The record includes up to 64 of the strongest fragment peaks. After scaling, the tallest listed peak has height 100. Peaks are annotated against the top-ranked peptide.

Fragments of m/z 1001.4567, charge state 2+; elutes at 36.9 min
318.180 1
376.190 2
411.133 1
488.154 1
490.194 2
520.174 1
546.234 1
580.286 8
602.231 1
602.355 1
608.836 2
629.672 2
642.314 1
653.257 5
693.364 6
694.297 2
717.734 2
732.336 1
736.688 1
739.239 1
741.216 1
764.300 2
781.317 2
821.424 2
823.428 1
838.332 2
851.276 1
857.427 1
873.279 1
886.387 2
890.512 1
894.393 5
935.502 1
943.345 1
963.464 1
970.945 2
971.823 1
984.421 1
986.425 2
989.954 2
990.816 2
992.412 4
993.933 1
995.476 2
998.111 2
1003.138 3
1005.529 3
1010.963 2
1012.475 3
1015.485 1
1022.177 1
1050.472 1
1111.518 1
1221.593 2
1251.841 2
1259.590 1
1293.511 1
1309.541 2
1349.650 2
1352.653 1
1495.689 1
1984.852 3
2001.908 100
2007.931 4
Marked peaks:
y3: 376.190
y5: 580.286
y6: 693.364
y7: 821.424
y11: 1221.593
y12: 1349.650
y15++: 894.393
b4: 490.194
b5: 653.257
b6: 781.317
b7: 838.332
b11: 1309.541
y13-NH3: 1495.689
b6-NH3: 764.300
Proposed sequence: LTC[Carbamidomethyl]DYQGDDLQIGFNSR (firm)
Elemental formula: C84H128N24O31S | Calculated monoisotopic mass: 2000.8898 Da | Error: +4.5 ppm | Share of listed intensity explained: 19% | Bonds covered: 9 of 16 | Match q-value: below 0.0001 | Observed mass: 2000.899 Da

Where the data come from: Source species: Flavobacterium johnsoniae. The protease here was trypsin. The spectra were recorded on timsTOF Pro.